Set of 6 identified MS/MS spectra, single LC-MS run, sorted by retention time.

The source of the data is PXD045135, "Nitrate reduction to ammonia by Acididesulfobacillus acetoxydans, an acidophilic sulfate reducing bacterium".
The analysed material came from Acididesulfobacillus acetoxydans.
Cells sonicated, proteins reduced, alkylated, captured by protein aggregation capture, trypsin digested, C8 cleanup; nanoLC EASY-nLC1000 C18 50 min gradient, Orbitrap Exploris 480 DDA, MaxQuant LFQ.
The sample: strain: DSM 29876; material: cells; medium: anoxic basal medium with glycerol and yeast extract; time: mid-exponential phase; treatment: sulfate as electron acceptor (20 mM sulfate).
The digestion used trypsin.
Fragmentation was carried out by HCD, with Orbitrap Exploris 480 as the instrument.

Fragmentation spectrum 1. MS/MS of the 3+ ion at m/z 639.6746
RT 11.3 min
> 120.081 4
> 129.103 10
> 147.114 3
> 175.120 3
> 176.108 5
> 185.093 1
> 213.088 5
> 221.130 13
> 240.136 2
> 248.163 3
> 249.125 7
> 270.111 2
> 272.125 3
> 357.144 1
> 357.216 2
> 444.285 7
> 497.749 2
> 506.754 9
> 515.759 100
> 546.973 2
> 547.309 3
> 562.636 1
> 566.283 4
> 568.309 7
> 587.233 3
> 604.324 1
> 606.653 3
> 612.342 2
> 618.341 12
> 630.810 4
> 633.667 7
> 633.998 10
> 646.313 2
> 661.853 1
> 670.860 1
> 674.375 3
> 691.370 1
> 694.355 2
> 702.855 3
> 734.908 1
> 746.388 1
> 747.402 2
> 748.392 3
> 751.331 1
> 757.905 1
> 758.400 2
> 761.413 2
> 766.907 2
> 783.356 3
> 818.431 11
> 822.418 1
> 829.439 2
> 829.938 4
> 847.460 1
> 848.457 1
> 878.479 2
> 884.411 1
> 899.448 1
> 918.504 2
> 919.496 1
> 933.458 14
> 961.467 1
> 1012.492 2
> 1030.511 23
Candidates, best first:
#1 VDGIKLEGGREM(+15.99)ADRVR (highly likely)
Formula: C78H137N27O27S | Explained intensity: 53% | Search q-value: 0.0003 | Precursor neutral mass: 1916.002 Da
Fragment annotation:
> 120.081 4 <none>
> 129.103 10 <none>
> 147.114 3 <none>
> 175.120 3 <y1>
> 176.108 5 <none>
> 185.093 1 <none>
> 213.088 5 <none>
> 221.130 13 <none>
> 240.136 2 <none>
> 248.163 3 <none>
> 249.125 7 <none>
> 270.111 2 <none>
> 272.125 3 <b3>
> 357.144 1 <none>
> 357.216 2 <none>
> 444.285 7 <none>
> 497.749 2 <none>
> 506.754 9 <none>
> 515.759 100 <y8-H2O²⁺>
> 546.973 2 <none>
> 547.309 3 <none>
> 562.636 1 <none>
> 566.283 4 <none>
> 568.309 7 <y15³⁺>
> 587.233 3 <none>
> 604.324 1 <none>
> 606.653 3 <y16³⁺>
> 612.342 2 <none>
> 618.341 12 <parent-CH4SO³⁺>
> 630.810 4 <none>
> 633.667 7 <parent-H2O³⁺>
> 633.998 10 <parent-NH3³⁺>
> 646.313 2 <y11²⁺>
> 661.853 1 <none>
> 670.860 1 <y12-CH4SO²⁺>
> 674.375 3 <none>
> 691.370 1 <none>
> 694.355 2 <none>
> 702.855 3 <y12²⁺>
> 734.908 1 <y13-CH4SO²⁺>
> 746.388 1 <none>
> 747.402 2 <none>
> 748.392 3 <none>
> 751.331 1 <none>
> 757.905 1 <y13-H2O²⁺>
> 758.400 2 <y13-NH3²⁺>
> 761.413 2 <none>
> 766.907 2 <y13²⁺>
> 783.356 3 <none>
> 818.431 11 <none>
> 822.418 1 <b15²⁺>
> 829.439 2 <none>
> 829.938 4 <none>
> 847.460 1 <none>
> 848.457 1 <none>
> 878.479 2 <none>
> 884.411 1 <none>
> 899.448 1 <none>
> 918.504 2 <none>
> 919.496 1 <none>
> 933.458 14 <none>
> 961.467 1 <none>
> 1012.492 2 <none>
> 1030.511 23 <y8-H2O>

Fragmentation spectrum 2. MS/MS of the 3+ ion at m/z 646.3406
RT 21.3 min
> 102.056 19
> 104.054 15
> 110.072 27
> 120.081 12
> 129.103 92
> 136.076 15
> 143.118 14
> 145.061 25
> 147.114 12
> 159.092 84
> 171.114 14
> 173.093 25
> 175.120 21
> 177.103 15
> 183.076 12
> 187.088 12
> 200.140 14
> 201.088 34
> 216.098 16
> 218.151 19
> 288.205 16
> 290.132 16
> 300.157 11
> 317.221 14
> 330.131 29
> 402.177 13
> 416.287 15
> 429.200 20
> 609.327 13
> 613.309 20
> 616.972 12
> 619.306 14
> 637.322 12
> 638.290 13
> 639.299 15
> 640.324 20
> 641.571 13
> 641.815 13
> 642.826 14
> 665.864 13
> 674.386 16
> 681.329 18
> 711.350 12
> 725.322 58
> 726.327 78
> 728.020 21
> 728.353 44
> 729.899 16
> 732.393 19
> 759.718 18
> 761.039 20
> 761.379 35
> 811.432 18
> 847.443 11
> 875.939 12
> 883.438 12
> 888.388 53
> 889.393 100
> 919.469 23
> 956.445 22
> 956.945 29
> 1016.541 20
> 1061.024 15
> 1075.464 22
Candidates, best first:
#1 VSEYQIKQDMVEVGRR (highly likely)
Formula: C82H137N25O27S | Explained intensity: 10% | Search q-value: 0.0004 | Precursor neutral mass: 1936.000 Da
Fragment annotation:
> 102.056 19 <Imm-E>
> 104.054 15 <Imm-M>
> 110.072 27 <none>
> 120.081 12 <none>
> 129.103 92 <none>
> 136.076 15 <Imm-Y>
> 143.118 14 <none>
> 145.061 25 <none>
> 147.114 12 <none>
> 159.092 84 <none>
> 171.114 14 <none>
> 173.093 25 <none>
> 175.120 21 <y1>
> 177.103 15 <none>
> 183.076 12 <none>
> 187.088 12 <none>
> 200.140 14 <none>
> 201.088 34 <none>
> 216.098 16 <none>
> 218.151 19 <none>
> 288.205 16 <none>
> 290.132 16 <none>
> 300.157 11 <none>
> 317.221 14 <none>
> 330.131 29 <none>
> 402.177 13 <none>
> 416.287 15 <none>
> 429.200 20 <none>
> 609.327 13 <y10²⁺>
> 613.309 20 <none>
> 616.972 12 <none>
> 619.306 14 <none>
> 637.322 12 <none>
> 638.290 13 <none>
> 639.299 15 <none>
> 640.324 20 <none>
> 641.571 13 <none>
> 641.815 13 <none>
> 642.826 14 <none>
> 665.864 13 <y11²⁺>
> 674.386 16 <none>
> 681.329 18 <none>
> 711.350 12 <none>
> 725.322 58 <none>
> 726.327 78 <none>
> 728.020 21 <none>
> 728.353 44 <none>
> 729.899 16 <y12²⁺>
> 732.393 19 <none>
> 759.718 18 <none>
> 761.039 20 <none>
> 761.379 35 <none>
> 811.432 18 <y13²⁺>
> 847.443 11 <none>
> 875.939 12 <none>
> 883.438 12 <none>
> 888.388 53 <none>
> 889.393 100 <none>
> 919.469 23 <y15²⁺>
> 956.445 22 <none>
> 956.945 29 <none>
> 1016.541 20 <none>
> 1061.024 15 <none>
> 1075.464 22 <none>
Looks chimeric with: SGAWYSYNGER (2+, m/z 645.29): b2 145.061, b3 216.098, b4 402.177, y5 638.290, y6 725.322, y7 888.388

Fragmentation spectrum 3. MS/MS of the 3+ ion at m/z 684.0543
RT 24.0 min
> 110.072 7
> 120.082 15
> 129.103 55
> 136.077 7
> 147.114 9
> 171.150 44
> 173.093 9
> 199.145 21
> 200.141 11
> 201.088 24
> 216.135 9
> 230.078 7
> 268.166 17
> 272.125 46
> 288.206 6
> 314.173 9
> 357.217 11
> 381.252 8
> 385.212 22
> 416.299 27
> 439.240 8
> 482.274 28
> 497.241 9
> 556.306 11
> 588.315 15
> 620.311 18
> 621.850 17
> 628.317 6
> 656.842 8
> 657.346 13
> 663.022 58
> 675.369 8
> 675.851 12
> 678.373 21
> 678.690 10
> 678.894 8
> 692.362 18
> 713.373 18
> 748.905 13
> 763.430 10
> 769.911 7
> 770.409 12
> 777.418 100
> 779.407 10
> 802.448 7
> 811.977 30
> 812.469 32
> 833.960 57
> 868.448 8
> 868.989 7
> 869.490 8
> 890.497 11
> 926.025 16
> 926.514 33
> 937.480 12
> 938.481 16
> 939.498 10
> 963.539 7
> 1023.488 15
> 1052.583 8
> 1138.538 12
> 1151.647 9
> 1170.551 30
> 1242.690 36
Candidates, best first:
#1 VVDNPGLLPQSKYHLEIK (highly likely)
Formula: C94H152N24O27 | Explained intensity: 29% | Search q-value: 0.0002 | Precursor neutral mass: 2049.141 Da
Fragment annotation:
> 110.072 7 <Imm-H>
> 120.082 15 <none>
> 129.103 55 <y1-H2O>
> 136.077 7 <Imm-Y>
> 147.114 9 <y1>
> 171.150 44 <a2>
> 173.093 9 <none>
> 199.145 21 <b2>
> 200.141 11 <none>
> 201.088 24 <none>
> 216.135 9 <none>
> 230.078 7 <none>
> 268.166 17 <internal PGL>
> 272.125 46 <none>
> 288.206 6 <none>
> 314.173 9 <b3>
> 357.217 11 <none>
> 381.252 8 <internal PGLL>
> 385.212 22 <none>
> 416.299 27 <none>
> 439.240 8 <none>
> 482.274 28 <none>
> 497.241 9 <none>
> 556.306 11 <none>
> 588.315 15 <none>
> 620.311 18 <none>
> 621.850 17 <y10²⁺>
> 628.317 6 <none>
> 656.842 8 <none>
> 657.346 13 <none>
> 663.022 58 <none>
> 675.369 8 <none>
> 675.851 12 <none>
> 678.373 21 <parent-NH3³⁺>
> 678.690 10 <none>
> 678.894 8 <none>
> 692.362 18 <none>
> 713.373 18 <none>
> 748.905 13 <none>
> 763.430 10 <none>
> 769.911 7 <none>
> 770.409 12 <none>
> 777.418 100 <none>
> 779.407 10 <none>
> 802.448 7 <y6>
> 811.977 30 <y14²⁺>
> 812.469 32 <none>
> 833.960 57 <none>
> 868.448 8 <none>
> 868.989 7 <y15²⁺>
> 869.490 8 <y15²⁺+i>
> 890.497 11 <none>
> 926.025 16 <none>
> 926.514 33 <y16²⁺>
> 937.480 12 <none>
> 938.481 16 <none>
> 939.498 10 <none>
> 963.539 7 <none>
> 1023.488 15 <none>
> 1052.583 8 <none>
> 1138.538 12 <none>
> 1151.647 9 <none>
> 1170.551 30 <none>
> 1242.690 36 <y10>
Looks chimeric with: AEALIGIAHPDFREDLRK (3+, m/z 684.38): b2 201.088, b3 272.125, b4 385.212, y3 416.299, y7 963.539

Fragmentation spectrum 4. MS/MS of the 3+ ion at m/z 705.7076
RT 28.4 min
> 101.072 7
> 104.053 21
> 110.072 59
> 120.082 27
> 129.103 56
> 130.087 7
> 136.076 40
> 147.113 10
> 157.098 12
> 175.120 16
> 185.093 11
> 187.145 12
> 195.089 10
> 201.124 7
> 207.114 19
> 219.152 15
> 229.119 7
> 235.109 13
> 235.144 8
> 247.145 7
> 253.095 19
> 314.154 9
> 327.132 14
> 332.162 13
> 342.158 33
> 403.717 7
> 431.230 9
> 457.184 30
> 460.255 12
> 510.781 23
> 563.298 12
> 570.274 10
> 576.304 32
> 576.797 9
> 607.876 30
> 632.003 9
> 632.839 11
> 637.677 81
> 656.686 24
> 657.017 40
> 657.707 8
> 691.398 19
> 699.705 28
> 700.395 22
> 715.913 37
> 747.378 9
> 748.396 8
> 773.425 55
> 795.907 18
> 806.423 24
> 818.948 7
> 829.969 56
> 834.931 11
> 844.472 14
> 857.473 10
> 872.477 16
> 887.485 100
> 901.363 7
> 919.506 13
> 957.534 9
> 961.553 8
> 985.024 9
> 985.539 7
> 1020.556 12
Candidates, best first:
#1 FGHDIDTDVIIPARYLNR (highly likely)
Formula: C95H147N27O28 | Explained intensity: 56% | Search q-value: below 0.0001 | Precursor neutral mass: 2114.101 Da
Fragment annotation:
> 101.072 7 <none>
> 104.053 21 <none>
> 110.072 59 <Imm-H>
> 120.082 27 <Imm-F>
> 129.103 56 <none>
> 130.087 7 <none>
> 136.076 40 <Imm-Y>
> 147.113 10 <none>
> 157.098 12 <none>
> 175.120 16 <y1>
> 185.093 11 <none>
> 187.145 12 <none>
> 195.089 10 <internal GH>
> 201.124 7 <internal DI-CO>
> 207.114 19 <none>
> 219.152 15 <none>
> 229.119 7 <internal DI>
> 235.109 13 <none>
> 235.144 8 <none>
> 247.145 7 <none>
> 253.095 19 <internal HD>
> 314.154 9 <none>
> 327.132 14 <none>
> 332.162 13 <none>
> 342.158 33 <b3>
> 403.717 7 <none>
> 431.230 9 <none>
> 457.184 30 <b4>
> 460.255 12 <none>
> 510.781 23 <none>
> 563.298 12 <none>
> 570.274 10 <b5>
> 576.304 32 <none>
> 576.797 9 <none>
> 607.876 30 <y10²⁺>
> 632.003 9 <none>
> 632.839 11 <none>
> 637.677 81 <y16³⁺>
> 656.686 24 <y17³⁺>
> 657.017 40 <y17³⁺+i>
> 657.707 8 <none>
> 691.398 19 <none>
> 699.705 28 <parent-H2O³⁺>
> 700.395 22 <none>
> 715.913 37 <y12²⁺>
> 747.378 9 <none>
> 748.396 8 <none>
> 773.425 55 <y13²⁺>
> 795.907 18 <none>
> 806.423 24 <none>
> 818.948 7 <none>
> 829.969 56 <y14²⁺>
> 834.931 11 <none>
> 844.472 14 <none>
> 857.473 10 <none>
> 872.477 16 <y7-NH3>
> 887.485 100 <y15²⁺>
> 901.363 7 <b8>
> 919.506 13 <none>
> 957.534 9 <none>
> 961.553 8 <none>
> 985.024 9 <none>
> 985.539 7 <none>
> 1020.556 12 <none>

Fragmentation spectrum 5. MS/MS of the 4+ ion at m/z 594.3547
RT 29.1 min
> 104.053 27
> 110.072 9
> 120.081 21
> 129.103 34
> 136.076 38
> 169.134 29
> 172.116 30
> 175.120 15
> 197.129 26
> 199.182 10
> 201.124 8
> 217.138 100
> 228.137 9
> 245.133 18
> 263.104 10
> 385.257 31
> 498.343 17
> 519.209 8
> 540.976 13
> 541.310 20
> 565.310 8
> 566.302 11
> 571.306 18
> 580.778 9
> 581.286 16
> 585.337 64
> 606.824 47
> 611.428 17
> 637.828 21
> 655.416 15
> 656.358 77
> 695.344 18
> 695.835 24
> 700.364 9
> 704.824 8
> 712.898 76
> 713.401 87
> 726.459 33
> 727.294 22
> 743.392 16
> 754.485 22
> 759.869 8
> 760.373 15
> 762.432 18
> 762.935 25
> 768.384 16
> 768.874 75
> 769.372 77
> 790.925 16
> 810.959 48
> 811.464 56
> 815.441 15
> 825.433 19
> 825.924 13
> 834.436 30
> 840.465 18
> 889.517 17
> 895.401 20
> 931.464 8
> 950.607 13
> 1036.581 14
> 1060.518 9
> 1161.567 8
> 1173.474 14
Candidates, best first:
#1 LKQVVSVPVIVAGRLDDPELAR (highly likely)
Formula: C106H184N30O31 | Explained intensity: 38% | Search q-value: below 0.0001 | Precursor neutral mass: 2373.390 Da
Fragment annotation:
> 104.053 27 <none>
> 110.072 9 <none>
> 120.081 21 <none>
> 129.103 34 <none>
> 136.076 38 <none>
> 169.134 29 <none>
> 172.116 30 <none>
> 175.120 15 <y1>
> 197.129 26 <none>
> 199.182 10 <none>
> 201.124 8 <none>
> 217.138 100 <none>
> 228.137 9 <internal VAG>
> 245.133 18 <none>
> 263.104 10 <none>
> 385.257 31 <none>
> 498.343 17 <none>
> 519.209 8 <none>
> 540.976 13 <y15³⁺>
> 541.310 20 <y15³⁺+i>
> 565.310 8 <none>
> 566.302 11 <none>
> 571.306 18 <y10²⁺>
> 580.778 9 <none>
> 581.286 16 <none>
> 585.337 64 <y5>
> 606.824 47 <y11²⁺>
> 611.428 17 <none>
> 637.828 21 <none>
> 655.416 15 <b6>
> 656.358 77 <y12²⁺>
> 695.344 18 <none>
> 695.835 24 <none>
> 700.364 9 <y6>
> 704.824 8 <none>
> 712.898 76 <y13²⁺>
> 713.401 87 <y13²⁺+i>
> 726.459 33 <none>
> 727.294 22 <none>
> 743.392 16 <none>
> 754.485 22 <b7>
> 759.869 8 <none>
> 760.373 15 <none>
> 762.432 18 <y14²⁺>
> 762.935 25 <y14²⁺+i>
> 768.384 16 <none>
> 768.874 75 <none>
> 769.372 77 <none>
> 790.925 16 <none>
> 810.959 48 <y15²⁺>
> 811.464 56 <y15²⁺+i>
> 815.441 15 <none>
> 825.433 19 <none>
> 825.924 13 <none>
> 834.436 30 <none>
> 840.465 18 <none>
> 889.517 17 <none>
> 895.401 20 <none>
> 931.464 8 <none>
> 950.607 13 <b9>
> 1036.581 14 <none>
> 1060.518 9 <none>
> 1161.567 8 <none>
> 1173.474 14 <none>
Looks chimeric with: AHPYEEPAYDLIPLR (3+, m/z 595.31): y3 385.257, y4 498.343, y5 611.428, y7 889.517, b8 895.401

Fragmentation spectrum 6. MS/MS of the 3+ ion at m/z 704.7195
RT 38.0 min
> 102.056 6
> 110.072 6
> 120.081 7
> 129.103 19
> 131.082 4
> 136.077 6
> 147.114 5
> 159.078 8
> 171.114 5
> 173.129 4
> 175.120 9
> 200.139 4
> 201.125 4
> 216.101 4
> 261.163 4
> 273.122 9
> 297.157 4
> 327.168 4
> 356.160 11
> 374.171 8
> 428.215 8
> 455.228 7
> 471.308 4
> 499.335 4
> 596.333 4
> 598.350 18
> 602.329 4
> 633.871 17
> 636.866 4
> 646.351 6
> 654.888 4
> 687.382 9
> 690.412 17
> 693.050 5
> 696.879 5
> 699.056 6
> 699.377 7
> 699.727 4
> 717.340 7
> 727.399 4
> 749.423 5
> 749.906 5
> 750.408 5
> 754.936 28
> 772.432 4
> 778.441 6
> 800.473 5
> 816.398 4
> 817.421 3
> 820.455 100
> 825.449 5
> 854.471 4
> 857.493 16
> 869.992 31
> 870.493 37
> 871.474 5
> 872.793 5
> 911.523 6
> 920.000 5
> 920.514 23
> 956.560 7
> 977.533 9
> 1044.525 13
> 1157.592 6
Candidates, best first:
#1 TGNTVMELAGPLRGILQGER (almost certain)
Formula: C89H154N28O29S | Explained intensity: 63% | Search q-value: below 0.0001 | Precursor neutral mass: 2111.137 Da
Fragment annotation:
> 102.056 6 <Imm-E>
> 110.072 6 <none>
> 120.081 7 <none>
> 129.103 19 <none>
> 131.082 4 <a2>
> 136.077 6 <none>
> 147.114 5 <none>
> 159.078 8 <b2>
> 171.114 5 <internal GI>
> 173.129 4 <internal TV-CO>
> 175.120 9 <y1>
> 200.139 4 <none>
> 201.125 4 <internal TV>
> 216.101 4 <internal NT>
> 261.163 4 <none>
> 273.122 9 <b3>
> 297.157 4 <none>
> 327.168 4 <none>
> 356.160 11 <b4-H2O>
> 374.171 8 <b4>
> 428.215 8 <internal LQGE>
> 455.228 7 <b5-H2O>
> 471.308 4 <none>
> 499.335 4 <none>
> 596.333 4 <none>
> 598.350 18 <y11²⁺>
> 602.329 4 <y5>
> 633.871 17 <y12²⁺>
> 636.866 4 <none>
> 646.351 6 <none>
> 654.888 4 <none>
> 687.382 9 <none>
> 690.412 17 <y13²⁺>
> 693.050 5 <none>
> 696.879 5 <none>
> 699.056 6 <none>
> 699.377 7 <b14²⁺>
> 699.727 4 <none>
> 717.340 7 <none>
> 727.399 4 <none>
> 749.423 5 <none>
> 749.906 5 <none>
> 750.408 5 <none>
> 754.936 28 <y14²⁺>
> 772.432 4 <y7>
> 778.441 6 <none>
> 800.473 5 <none>
> 816.398 4 <none>
> 817.421 3 <none>
> 820.455 100 <y15²⁺>
> 825.449 5 <none>
> 854.471 4 <none>
> 857.493 16 <none>
> 869.992 31 <y16²⁺>
> 870.493 37 <y16²⁺+i>
> 871.474 5 <none>
> 872.793 5 <none>
> 911.523 6 <y8-NH3>
> 920.000 5 <none>
> 920.514 23 <y17²⁺>
> 956.560 7 <none>
> 977.533 9 <y18²⁺>
> 1044.525 13 <none>
> 1157.592 6 <none>